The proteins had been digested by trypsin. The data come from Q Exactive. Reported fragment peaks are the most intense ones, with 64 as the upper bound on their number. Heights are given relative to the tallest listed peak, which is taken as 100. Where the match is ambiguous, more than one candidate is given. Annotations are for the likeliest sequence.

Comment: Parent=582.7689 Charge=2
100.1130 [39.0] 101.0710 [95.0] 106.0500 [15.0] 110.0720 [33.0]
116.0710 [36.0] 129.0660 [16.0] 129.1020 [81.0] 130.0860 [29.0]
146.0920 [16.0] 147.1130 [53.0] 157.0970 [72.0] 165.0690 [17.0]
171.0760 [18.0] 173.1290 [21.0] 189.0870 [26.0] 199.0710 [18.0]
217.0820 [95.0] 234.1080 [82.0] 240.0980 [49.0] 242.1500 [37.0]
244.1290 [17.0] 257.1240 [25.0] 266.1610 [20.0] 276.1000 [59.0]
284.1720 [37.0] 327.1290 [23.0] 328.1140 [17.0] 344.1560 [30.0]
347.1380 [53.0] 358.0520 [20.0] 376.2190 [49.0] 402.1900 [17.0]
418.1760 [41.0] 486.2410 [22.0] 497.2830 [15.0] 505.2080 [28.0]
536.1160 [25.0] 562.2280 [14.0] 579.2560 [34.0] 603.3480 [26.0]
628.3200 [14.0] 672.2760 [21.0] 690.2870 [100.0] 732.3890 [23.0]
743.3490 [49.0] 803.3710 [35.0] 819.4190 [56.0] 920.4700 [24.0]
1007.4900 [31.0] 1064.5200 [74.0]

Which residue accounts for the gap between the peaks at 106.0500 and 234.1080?
Gap of 128.0580 observed, consistent with residue mass 128.0586 for glutamine (Q).

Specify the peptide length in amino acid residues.
11 amino acid residues.

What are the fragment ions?
106.0500 is y1, 234.1080 is y2, 276.1000 is b2, 347.1380 is b3, 418.1760 is b4, 505.2080 is b5, 562.2280 is b6, 690.2870 is b7, 803.3710 is b8, 217.0820 is y2-NH3, 344.1560 is y3-H2O, 672.2760 is b7-H2O, 101.0710 is imm Q

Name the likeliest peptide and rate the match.
1) M[Oxidation]QAASGQLQQS	0.99

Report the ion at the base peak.
Assignment for m/z 690.2870: b7, i.e. the first 7 residues (MQAASGQ), charge 1+.

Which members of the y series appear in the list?
y1 and y2.

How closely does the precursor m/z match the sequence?
Referenced to the computed m/z of 582.7693, the error is -0.7 ppm.